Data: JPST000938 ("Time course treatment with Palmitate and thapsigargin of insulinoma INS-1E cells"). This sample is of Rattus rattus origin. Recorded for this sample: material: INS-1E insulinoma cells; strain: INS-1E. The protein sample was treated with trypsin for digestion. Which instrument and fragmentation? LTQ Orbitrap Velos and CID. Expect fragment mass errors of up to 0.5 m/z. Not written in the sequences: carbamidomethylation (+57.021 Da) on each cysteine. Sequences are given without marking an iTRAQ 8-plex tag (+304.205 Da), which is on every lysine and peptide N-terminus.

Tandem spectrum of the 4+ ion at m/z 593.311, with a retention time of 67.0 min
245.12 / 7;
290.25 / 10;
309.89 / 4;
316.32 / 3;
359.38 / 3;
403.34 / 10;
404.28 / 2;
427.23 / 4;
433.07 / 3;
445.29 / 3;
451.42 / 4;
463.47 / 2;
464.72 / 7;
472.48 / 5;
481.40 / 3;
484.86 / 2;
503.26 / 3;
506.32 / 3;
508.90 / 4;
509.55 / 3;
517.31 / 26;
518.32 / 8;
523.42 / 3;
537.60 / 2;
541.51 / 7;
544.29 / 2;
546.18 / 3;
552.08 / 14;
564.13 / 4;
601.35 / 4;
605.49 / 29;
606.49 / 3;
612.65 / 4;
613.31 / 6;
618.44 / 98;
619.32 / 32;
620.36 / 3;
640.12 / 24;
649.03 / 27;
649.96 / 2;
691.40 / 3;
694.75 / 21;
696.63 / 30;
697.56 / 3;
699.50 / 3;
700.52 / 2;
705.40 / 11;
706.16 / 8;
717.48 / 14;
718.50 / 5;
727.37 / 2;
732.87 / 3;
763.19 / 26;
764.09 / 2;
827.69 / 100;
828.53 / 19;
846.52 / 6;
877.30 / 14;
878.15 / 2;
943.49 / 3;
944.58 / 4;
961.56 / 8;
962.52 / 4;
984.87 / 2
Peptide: SNPVHEIQSLDEVTNLDR
Estimated confidence: high, 99%
Chemical formula: C93[13C]7H164N29[15N]O36
Monoisotopic mass: 2369.2130 Da
Explained intensity: 72%
Protein: Endoplasmic reticulum resident protein 44 (Erp44, A6KJF6)
Order not shown by the fragments: S1-N2, P3-Q8, D17-R18
Annotated peaks:
827.69,b12++
618.44,y5+
619.32,y5+ isotope
696.63,b10-H2O++
605.49,b8++
649.03,b9++
763.19,b11++
517.31,y4+
640.12,b9-H2O++
717.48,y6+
877.30,b13++
705.40,b10++
403.34,y3+
290.25,y2+
961.56,y8+
518.32,y4+ isotope
846.52,y7+
718.50,y6+ isotope
601.35,y5-NH3+
962.52,y8+ isotope
506.32,b2+
943.49,y8-H2O+
699.50,y6-H2O+
404.28,y3+ isotope